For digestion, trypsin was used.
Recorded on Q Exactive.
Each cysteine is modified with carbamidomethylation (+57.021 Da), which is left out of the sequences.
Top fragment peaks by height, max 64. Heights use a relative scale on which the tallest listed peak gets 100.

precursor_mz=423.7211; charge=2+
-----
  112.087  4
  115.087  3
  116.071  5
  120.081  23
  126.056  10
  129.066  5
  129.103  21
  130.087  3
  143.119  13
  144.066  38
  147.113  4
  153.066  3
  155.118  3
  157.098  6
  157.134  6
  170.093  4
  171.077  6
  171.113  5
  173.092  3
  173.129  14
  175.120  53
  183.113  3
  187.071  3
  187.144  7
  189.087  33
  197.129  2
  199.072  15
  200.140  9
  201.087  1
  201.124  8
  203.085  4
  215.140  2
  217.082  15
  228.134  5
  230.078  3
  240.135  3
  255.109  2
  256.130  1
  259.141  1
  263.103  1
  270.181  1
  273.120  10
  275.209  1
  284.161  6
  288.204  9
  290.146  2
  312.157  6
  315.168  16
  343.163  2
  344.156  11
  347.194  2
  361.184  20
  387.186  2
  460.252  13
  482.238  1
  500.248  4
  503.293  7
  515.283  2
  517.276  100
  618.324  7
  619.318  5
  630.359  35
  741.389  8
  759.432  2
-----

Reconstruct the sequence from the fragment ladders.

The uncharged mass of the precursor at m/z 423.7211 (2+) is 845.428 Da.

y ions, from the C-terminus, starting at water plus a proton (19.018):
y1 175.120: +156.102 = R
y2 290.146: +115.026 = D
y3 361.184: +71.038 = A
y4 460.252: +99.068 = V
y5 517.276: +57.024 = G
y6 630.359: +113.083 = L/I
The whole peptide (MH+) lies 216.08 above the last y ion, matching possibly D + T, or E + S

From the N-terminus, the b series, with one proton (1.007) as its origin:
b2 217.082: +216.075 = possibly D + T, or E + S
b4 387.186: +170.104 = possibly A + V, or G + L/I

So far the sequence reads (216.075 Da)LGVADR, with masses in place of the unread parts. L is written for L/I.

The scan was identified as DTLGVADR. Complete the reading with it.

DT weighs 216.075, for the gap of 216.075.
Calculated mass 845.424 Da; observed 845.428 Da.

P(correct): 0.99
Fragment ions: 175.120: y1; 290.146: y2; 361.184: y3; 460.252: y4; 517.276: y5; 259.141: y5^2; 630.359: y6; 217.082: b2; 387.186: b4; 273.120: y2-NH3; 344.156: y3-NH3; 500.248: y5-NH3; 199.072: b2-H2O; 312.157: b3-H2O; 189.087: a2; 129.103: internal GV-CO; 143.119: internal LG-CO; 157.098: internal GV; 171.113: internal LG; 187.071: internal AD; 187.144: internal TL-CO; 197.129: internal TL-H2O; 215.140: internal TL; 228.134: internal GVA; 270.181: internal LGV; 343.163: internal GVAD; 112.087: imm(R-NH3)